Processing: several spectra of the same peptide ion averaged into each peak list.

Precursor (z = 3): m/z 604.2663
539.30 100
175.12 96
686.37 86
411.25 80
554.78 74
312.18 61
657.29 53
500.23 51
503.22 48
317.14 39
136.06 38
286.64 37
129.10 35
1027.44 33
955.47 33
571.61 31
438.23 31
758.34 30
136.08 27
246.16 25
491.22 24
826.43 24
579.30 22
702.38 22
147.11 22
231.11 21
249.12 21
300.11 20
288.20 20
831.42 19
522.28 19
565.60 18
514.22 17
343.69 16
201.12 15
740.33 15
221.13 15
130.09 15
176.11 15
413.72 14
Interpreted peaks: 175.12 y(1); 300.11 b(2)-NH3; 312.18 y(2); 317.14 b(2); 343.69 y(5)²⁺; 411.25 y(3); 413.72 y(7)-H3PO4²⁺; 503.22 b(3); 514.22 b(9)-H3PO4²⁺; 522.28 y(4)-NH3; 539.30 y(4); 571.61 p-H3PO4³⁺; 657.29 b(5); 686.37 y(5); 740.33 b(6)-H2O; 758.34 b(6); 826.43 y(7)-H3PO4; 955.47 y(8)-H3PO4; 1027.44 b(9)-H3PO4
Best candidate: C(+57.02)RWPGTES(+79.97)AFQVHR
Confidence: very high
Stretches of unproven order: C1-R2, P4-G5, E7-A9

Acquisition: The sample material stems from Escherichia coli. Tandem mass spectra were obtained by HCD.